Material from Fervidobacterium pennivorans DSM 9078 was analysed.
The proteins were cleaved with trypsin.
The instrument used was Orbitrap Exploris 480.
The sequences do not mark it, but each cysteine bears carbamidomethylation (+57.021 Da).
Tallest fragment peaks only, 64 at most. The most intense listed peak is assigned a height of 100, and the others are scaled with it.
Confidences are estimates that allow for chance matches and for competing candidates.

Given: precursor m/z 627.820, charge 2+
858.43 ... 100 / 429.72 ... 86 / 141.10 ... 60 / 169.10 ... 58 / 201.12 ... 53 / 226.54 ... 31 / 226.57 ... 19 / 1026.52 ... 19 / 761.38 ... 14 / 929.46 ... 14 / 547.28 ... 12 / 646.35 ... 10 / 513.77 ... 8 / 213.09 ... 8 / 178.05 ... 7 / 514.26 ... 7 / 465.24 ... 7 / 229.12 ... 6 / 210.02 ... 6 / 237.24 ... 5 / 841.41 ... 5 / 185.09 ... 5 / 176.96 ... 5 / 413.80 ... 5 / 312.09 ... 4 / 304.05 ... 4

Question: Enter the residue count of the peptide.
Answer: Length: 12 residues.

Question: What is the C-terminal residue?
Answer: Residue: lysine (K).

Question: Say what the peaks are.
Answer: 858.43 y8 | 429.72 y8^2+ | 141.10 internal PA-28 | 169.10 internal PA | 201.12 a2 | 1026.52 y10 | 761.38 y7 | 929.46 y9 | 547.28 y5 | 646.35 y6 | 513.77 y10^2+ | 213.09 internal PD | 465.24 y9^2+ | 229.12 b2 | 841.41 y8-17 | 185.09 internal PD-28

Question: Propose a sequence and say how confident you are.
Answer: DIPAPDVNTNAK
Assignment confidence: secure

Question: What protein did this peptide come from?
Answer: Glutamate dehydrogenase (Ferpe_1357, H9UD41), residues 149 to 160.

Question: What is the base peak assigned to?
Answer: That's y8 at m/z 858.43, in other words the last 8 residues (PDVNTNAK), charge 1+.

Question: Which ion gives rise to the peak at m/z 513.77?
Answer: What appears at m/z 513.77 is y10^2+, namely the last 10 residues (PAPDVNTNAK), charge 2+.